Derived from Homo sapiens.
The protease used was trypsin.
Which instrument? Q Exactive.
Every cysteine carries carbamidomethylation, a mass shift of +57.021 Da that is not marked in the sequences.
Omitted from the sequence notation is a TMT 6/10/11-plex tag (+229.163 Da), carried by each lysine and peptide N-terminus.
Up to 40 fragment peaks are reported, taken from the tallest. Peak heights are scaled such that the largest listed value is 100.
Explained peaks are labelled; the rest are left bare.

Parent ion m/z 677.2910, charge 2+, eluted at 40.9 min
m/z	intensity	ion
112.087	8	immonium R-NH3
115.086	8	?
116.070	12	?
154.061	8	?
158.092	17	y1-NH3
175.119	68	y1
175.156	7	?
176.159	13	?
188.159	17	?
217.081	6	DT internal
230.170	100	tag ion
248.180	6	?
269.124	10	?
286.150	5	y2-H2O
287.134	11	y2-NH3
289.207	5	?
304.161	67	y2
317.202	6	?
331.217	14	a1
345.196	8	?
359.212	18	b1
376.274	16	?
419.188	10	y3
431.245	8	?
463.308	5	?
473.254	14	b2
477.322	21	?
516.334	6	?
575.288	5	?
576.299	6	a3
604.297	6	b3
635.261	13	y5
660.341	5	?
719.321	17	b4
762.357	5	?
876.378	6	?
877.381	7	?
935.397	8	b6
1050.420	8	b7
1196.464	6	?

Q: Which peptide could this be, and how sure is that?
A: ENMDTDDER
Confidence: 0.99

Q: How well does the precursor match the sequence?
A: The calculated value is m/z 677.2931, and the resulting error is -3.1 ppm.

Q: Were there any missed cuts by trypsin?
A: No, none.